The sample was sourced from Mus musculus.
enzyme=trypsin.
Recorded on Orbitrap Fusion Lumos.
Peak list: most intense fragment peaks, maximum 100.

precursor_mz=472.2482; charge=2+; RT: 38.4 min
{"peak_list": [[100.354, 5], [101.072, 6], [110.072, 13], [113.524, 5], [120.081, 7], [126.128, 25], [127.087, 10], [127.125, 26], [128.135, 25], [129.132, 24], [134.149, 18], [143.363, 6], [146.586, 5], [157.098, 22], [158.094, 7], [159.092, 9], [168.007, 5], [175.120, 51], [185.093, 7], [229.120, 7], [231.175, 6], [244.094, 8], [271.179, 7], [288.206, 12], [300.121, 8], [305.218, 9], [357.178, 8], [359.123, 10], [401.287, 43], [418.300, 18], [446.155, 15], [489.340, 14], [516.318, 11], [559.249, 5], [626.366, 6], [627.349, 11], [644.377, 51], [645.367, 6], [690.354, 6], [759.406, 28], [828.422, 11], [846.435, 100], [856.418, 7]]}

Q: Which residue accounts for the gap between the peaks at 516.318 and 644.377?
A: That is a gap of 128.059, so it matches glutamine (Q) (residue mass 128.059).

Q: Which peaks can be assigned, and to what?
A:
m/z 101.07: imm. Q
m/z 157.10: a2+
m/z 158.09: y1-NH3+
m/z 175.12: y1+
m/z 185.09: b2+
m/z 229.12: internal-DL
m/z 244.09: internal-DQ
m/z 271.18: y2-NH3+
m/z 288.21: y2+
m/z 300.12: b3+
m/z 357.18: internal-QDL
m/z 359.12: internal-DQD
m/z 401.29: y3+
m/z 446.16: internal-SDQD
m/z 516.32: y4+
m/z 626.37: y5-H2O+
m/z 627.35: y5-NH3+
m/z 644.38: y5+
m/z 759.41: y6+
m/z 828.42: y7-H2O+
m/z 846.44: y7+

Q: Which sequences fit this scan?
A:
- PSDQDLLR | 0.99

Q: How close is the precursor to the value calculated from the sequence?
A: +5.1 ppm, based on a calculated m/z of 472.2458.

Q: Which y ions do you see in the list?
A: y1, y2, y3, y4, y5, y6 and y7.